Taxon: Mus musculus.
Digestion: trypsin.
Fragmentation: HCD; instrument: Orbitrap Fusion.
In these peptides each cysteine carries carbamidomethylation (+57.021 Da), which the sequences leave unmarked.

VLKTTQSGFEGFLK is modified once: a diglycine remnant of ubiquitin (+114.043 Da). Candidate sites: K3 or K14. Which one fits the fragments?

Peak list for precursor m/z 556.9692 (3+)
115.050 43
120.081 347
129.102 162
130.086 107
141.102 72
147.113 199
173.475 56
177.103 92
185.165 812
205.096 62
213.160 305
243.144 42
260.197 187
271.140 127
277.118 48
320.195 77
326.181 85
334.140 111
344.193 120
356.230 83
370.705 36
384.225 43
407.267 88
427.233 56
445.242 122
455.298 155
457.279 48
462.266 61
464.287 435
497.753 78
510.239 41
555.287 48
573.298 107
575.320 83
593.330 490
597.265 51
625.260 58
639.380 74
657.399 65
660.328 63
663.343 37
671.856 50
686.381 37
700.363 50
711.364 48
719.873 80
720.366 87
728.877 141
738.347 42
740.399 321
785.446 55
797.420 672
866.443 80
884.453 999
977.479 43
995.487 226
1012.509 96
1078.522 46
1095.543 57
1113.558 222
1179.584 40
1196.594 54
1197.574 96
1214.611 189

The signal assigned to y5 at 593.330, y7 at 797.420 and y8 at 884.453 is compatible with K3 and not with K14. Site = K3; peptide = VLK[GG]TTQSGFEGFLK.

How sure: very high
Explained peaks: 120.081: F immonium, 129.102: y1-H2O, 130.086: y1-NH3, 147.113: y1, 177.103: internal-GF-CO, 185.165: a2, 205.096: internal-GF, 213.160: b2, 260.197: y2, 277.118: internal-FE, 320.195: b5-H2O^2, 326.181: internal-K[GG]T-H2O, 334.140: internal-GFE, 344.193: internal-K[GG]T, 356.230: internal-LK[GG], 370.705: y6^2, 384.225: b6-H2O^2, 407.267: y3, 427.233: internal-K[GG]TT-H2O, 445.242: internal-K[GG]TT, 455.298: b3, 457.279: internal-LK[GG]T, 464.287: y4, 497.753: y9-H2O^2, 573.298: internal-K[GG]TTQ, 575.320: y5-H2O, 593.330: y5, 639.380: b5-H2O, 657.399: b5, 719.873: y12-H2O^2, 720.366: y12-NH3^2, 728.877: y12^2, 740.399: y6, 785.446: b6, 797.420: y7, 866.443: y8-H2O, 884.453: y8, 995.487: y9-NH3, 1012.509: y9, 1095.543: y10-H2O, 1113.558: y10, 1196.594: y11-H2O, 1197.574: y11-NH3, 1214.611: y11